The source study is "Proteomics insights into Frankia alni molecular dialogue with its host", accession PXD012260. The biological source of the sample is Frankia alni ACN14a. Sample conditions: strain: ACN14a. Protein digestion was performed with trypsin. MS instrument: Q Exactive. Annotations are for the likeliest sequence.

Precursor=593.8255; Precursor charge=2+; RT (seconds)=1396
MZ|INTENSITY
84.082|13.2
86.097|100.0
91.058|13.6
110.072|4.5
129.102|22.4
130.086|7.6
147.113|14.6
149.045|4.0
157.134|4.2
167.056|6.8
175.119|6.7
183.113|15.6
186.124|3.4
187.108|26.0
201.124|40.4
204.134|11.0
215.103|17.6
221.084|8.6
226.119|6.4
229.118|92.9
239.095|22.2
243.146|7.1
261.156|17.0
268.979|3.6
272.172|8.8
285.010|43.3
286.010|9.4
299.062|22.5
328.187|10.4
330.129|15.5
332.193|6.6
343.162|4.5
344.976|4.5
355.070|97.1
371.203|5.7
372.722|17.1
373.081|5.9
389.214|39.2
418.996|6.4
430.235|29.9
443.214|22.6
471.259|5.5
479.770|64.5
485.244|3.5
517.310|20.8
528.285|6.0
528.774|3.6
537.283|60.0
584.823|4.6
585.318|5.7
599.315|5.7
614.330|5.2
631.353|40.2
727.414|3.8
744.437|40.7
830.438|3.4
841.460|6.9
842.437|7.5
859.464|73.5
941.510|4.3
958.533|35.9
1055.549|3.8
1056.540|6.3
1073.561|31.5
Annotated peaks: [(147.113, "y(1)"), (204.134, "y(2)"), (261.156, "y(3)"), (332.193, "y(4)"), (389.214, "y(5)"), (517.310, "y(6)"), (631.353, "y(7)"), (744.437, "y(8)"), (372.722, "y(8)^2+"), (859.464, "y(9)"), (430.235, "y(9)^2+"), (958.533, "y(10)"), (479.770, "y(10)^2+"), (1073.561, "y(11)"), (537.283, "y(11)^2+"), (229.118, "b(2)"), (328.187, "b(3)"), (443.214, "b(4)"), (129.102, "y(1)-H2O"), (130.086, "y(1)-NH3"), (186.124, "y(2)-H2O"), (187.108, "y(2)-NH3"), (243.146, "y(3)-H2O"), (614.330, "y(7)-NH3"), (727.414, "y(8)-NH3"), (841.460, "y(9)-H2O"), (842.437, "y(9)-NH3"), (941.510, "y(10)-NH3"), (471.259, "y(10)-NH3^2+"), (1055.549, "y(11)-H2O"), (1056.540, "y(11)-NH3"), (528.774, "y(11)-NH3^2+"), (201.124, "a(2)"), (584.823, "precursor-H2O^2+"), (585.318, "precursor-NH3^2+"), (215.103, "int(DV)"), (330.129, "int(DVD)"), (343.162, "int(DLN)"), (371.203, "int(NKGA)"), (84.082, "imm. K-NH3"), (86.097, "imm. L/I")]
Candidate sequences:
* IDVDLNKGAGGK	0.99
Precursor error: +0.9 ppm
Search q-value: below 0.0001
Source protein: MABP domain-containing protein (FRAAL0413, Q0RTL0)
Location: 117-128